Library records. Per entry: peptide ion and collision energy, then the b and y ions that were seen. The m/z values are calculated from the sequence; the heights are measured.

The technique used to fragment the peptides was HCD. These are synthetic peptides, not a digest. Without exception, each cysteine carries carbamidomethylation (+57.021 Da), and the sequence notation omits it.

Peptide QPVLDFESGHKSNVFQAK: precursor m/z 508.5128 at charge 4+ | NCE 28
(147.113; 0.08) y1
(218.150; 0.06) y2
(325.187; 0.01) b3
(346.208; 0.05) y3
(372.537; 0.01) y10 3+
(401.547; 0.17) y11 3+
(444.562; 0.05) y12 3+
(461.261; 0.04) y8 2+
(493.277; 0.23) y4
(493.584; 0.24) y13 3+
(529.791; 0.14) y9 2+
(531.927; 0.40) y14 3+
(553.298; 0.04) b5
(558.301; 0.25) y10 2+
(569.621; 0.38) y15 3+
(592.345; 0.04) y5
(601.817; 1.00) y11 2+
(602.644; 0.10) y16 3+
(634.995; 0.02) y17 3+
(666.339; 0.51) y12 2+
(700.366; 0.02) b6
(739.873; 0.38) y13 2+
(793.420; 0.15) y7
(797.386; 0.64) y14 2+
(829.409; 0.02) b7
(853.928; 0.16) y15 2+
(921.515; 0.07) y8

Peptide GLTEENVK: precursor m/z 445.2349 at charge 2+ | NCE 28
(147.113; 0.13) y1
(171.113; 0.43) b2
(246.181; 0.05) y2
(272.160; 0.08) b3
(360.182; 0.33) y6 2+
(360.224; 0.07) y3
(416.724; 0.02) y7 2+
(489.267; 0.32) y4
(618.309; 0.32) y5
(719.357; 1.00) y6

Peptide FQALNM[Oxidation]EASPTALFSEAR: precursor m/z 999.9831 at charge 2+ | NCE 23
(175.119; 0.09) y1
(246.156; 0.08) y2
(276.134; 0.14) b2
(347.171; 0.24) b3
(375.199; 0.05) y3
(460.255; 0.13) b4
(462.231; 0.22) y4
(574.298; 0.07) b5
(609.299; 0.22) y5
(721.334; 0.07) b6
(722.383; 0.14) y6
(770.359; 0.08) y14 2+
(793.420; 0.07) y7
(826.901; 0.08) y15 2+
(850.376; 0.11) b7
(862.420; 0.32) y16 2+
(894.468; 0.01) y8
(921.413; 0.16) b8
(926.449; 0.02) y17 2+
(991.521; 1.00) y9
(1008.445; 0.21) b9
(1078.553; 0.39) y10
(1149.590; 0.21) y11
(1206.546; 0.02) b11
(1277.583; 0.05) b12
(1278.632; 0.18) y12
(1390.667; 0.05) b13
(1425.668; 0.07) y13
(1537.736; 0.02) b14
(1539.711; 0.15) y14
(1652.795; 0.02) y15
(1723.832; 0.02) y16

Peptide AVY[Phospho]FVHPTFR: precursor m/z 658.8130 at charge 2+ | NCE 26
(171.113; 0.10) b2
(175.119; 0.07) y1
(322.187; 0.03) y2
(414.142; 0.27) b3
(423.235; 0.03) y3
(452.245; 0.04) y7 2+
(520.288; 1.00) y4
(561.211; 0.34) b4
(573.760; 0.53) y8 2+
(623.294; 0.14) y9 2+
(657.347; 0.65) y5
(660.279; 0.21) b5
(756.415; 0.16) y6
(797.338; 0.49) b6
(903.484; 0.18) y7
(1146.513; 0.25) y8

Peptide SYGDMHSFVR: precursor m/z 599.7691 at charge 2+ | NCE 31
(175.119; 0.21) y1
(251.103; 0.26) b2
(274.187; 0.06) y2
(308.124; 0.07) b3
(323.177; 0.20) y5 2+
(388.697; 0.19) y6 2+
(421.256; 0.12) y3
(423.151; 0.14) b4
(446.211; 0.09) y7 2+
(474.721; 0.52) y8 2+
(508.288; 0.58) y4
(554.192; 0.01) b5
(556.253; 0.33) y9 2+
(645.347; 0.57) y5
(691.250; 0.06) b6
(776.387; 0.41) y6
(778.282; 0.02) b7
(891.414; 0.16) y7
(925.351; 0.02) b8
(948.436; 1.00) y8
(1024.419; 0.02) b9
(1111.499; 0.03) y9